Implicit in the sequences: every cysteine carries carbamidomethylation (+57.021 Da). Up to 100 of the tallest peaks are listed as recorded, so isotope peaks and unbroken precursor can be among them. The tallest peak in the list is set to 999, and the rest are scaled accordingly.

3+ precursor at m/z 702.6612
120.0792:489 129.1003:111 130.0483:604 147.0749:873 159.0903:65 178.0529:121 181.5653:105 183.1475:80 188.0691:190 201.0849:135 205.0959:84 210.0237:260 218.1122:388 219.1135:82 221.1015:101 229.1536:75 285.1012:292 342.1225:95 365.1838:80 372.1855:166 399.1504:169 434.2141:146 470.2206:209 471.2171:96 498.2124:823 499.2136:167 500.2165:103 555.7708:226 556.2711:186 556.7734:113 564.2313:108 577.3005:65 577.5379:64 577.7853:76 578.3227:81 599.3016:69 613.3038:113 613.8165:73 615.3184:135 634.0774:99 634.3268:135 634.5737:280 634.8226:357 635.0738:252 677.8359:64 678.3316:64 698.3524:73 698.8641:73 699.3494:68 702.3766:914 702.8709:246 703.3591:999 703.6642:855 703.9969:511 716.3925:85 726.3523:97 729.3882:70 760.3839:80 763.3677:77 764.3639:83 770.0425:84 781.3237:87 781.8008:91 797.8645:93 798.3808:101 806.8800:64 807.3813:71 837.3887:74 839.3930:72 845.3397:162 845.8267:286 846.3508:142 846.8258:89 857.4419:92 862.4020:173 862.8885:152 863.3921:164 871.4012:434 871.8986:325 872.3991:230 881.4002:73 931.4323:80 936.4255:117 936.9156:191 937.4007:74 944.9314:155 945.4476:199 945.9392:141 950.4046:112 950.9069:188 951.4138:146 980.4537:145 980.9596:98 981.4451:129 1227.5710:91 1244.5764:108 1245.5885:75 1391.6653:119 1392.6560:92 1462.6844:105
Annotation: 120.08 Imm-F; 130.05 y1-NH3; 147.07 y1; 201.08 y2-NH3; 218.11 y2; 219.11 internal FA; 221.10 b2-CH4SO; 285.10 b2; 342.12 b3; 365.18 y3; 399.15 b4; 434.21 b5-CH4SO; 470.22 a5; 498.21 b5; 499.21 b5 M+1; 500.22 b5 M+2; 564.23 y5-NH3; 613.30 b12++; 677.84 b13++; 678.33 b13++ M+1; 726.35 b14-NH3++; 763.37 b15++; 797.86 b16-H2O++; 798.38 b16-NH3++; 806.88 b16++; 807.38 b16++ M+1; 837.39 b9; 862.40 b17-H2O++; 862.89 b17-NH3++; 863.39 b17-NH3++ M+1; 871.40 b17++; 871.90 b17++ M+1; 872.40 b17++ M+2; 936.43 b18-NH3++; 944.93 b18++; 980.45 b19++; 980.96 b19++ M+1
Putative peptide: M(+15.99)HGGVPGGKQFIENGSEFAQ
Probability: 0.99
PTMs: oxidation on M1
Formula: C91H136N26O30S
Calculated mass: 2104.9636 Da
Precursor mass error: -0.9 ppm
Intensity explained: 42%
Protein's organism: Homo sapiens
Observed mass: 2104.962 Da
Residues whose order the peaks leave open: M1-H2, P6-K9, Q10-I12, N14-G15

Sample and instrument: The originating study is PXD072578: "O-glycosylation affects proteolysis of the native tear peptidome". This sample is of Homo sapiens origin. Tear proteins reduced (DTT) and alkylated (IAA), passed through 10 kDa filter; filtrate peptides desalted on Strata-X SPE; nanoLC on Ultimate3000 with Orbitrap Eclipse, HCD-product-dependent ETD/EThcD; Byonic search. No protease digestion was performed before the peptides were measured. Fragmentation by HCD; spectra measured on Orbitrap Eclipse.